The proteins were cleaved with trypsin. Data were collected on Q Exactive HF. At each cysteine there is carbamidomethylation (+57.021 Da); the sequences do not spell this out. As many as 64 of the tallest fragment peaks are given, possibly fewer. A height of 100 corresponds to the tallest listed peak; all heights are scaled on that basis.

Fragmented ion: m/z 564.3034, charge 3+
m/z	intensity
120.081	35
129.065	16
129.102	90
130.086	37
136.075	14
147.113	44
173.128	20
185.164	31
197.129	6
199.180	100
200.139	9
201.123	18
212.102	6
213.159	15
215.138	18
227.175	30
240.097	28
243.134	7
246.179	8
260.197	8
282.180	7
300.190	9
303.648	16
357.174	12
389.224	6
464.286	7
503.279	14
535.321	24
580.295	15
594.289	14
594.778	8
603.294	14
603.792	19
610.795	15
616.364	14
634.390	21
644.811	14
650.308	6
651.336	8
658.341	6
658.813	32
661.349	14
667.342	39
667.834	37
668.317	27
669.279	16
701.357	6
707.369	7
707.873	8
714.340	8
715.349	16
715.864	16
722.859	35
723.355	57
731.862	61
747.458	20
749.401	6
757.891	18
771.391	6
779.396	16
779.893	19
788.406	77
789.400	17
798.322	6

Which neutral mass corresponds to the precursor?
1689.888 Da, obtained as 3 × (m/z − 1.00728).

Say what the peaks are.
y1 +K 147.11, y2 +V 246.18, y3(2+) +F 197.13, y4 +A 464.29, y5 +A 535.32, y6 +V 634.39, y12(2+) 661.35, b13(2+) 723.36, y1-18 129.10, y1-17 130.09, b2-17 240.10, b6-18 669.28, b7-18 798.32, imm(F) 120.08

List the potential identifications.
QQLSDDEKLVAAFVK (0.99)

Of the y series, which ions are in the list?
y1, y2, y3, y4, y5, y6 and y12.